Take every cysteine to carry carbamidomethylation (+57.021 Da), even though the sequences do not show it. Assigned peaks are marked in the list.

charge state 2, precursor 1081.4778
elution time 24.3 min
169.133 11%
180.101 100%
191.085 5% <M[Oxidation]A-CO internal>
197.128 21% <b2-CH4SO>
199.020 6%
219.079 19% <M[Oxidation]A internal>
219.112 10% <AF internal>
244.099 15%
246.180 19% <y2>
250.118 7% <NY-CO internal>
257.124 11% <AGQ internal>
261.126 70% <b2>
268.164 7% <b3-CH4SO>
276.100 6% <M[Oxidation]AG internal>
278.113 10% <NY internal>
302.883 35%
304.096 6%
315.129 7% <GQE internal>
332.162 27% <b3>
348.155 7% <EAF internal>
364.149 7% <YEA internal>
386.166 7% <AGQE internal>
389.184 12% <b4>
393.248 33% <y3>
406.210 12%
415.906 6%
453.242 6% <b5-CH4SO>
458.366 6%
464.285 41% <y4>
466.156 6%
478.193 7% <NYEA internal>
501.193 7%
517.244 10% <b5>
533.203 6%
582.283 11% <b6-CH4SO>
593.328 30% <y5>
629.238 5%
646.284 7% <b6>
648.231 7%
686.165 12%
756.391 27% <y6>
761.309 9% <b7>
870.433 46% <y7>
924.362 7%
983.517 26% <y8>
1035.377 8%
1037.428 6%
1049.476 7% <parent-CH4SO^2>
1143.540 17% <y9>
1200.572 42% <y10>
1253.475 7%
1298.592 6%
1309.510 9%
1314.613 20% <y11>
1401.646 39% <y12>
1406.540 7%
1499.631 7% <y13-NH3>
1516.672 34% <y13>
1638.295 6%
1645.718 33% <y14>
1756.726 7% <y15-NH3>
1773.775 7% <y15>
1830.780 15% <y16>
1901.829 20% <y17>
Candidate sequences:
* LM[Oxidation]AGQEDSNGCINYEAFVK (99%)
Modifications: oxidation on M2 | Calculated mass: 2160.9456 Da | Precursor error: -2.1 ppm | Intensity explained: 72% | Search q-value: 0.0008 | Taxon: Mus musculus | Observed mass: 2160.941 Da

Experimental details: This one is from Mus musculus. Recorded for this sample: treatment: anti-DBT antibody pull-down. Proteolysis: trypsin. Run on Q Exactive, fragmented with HCD.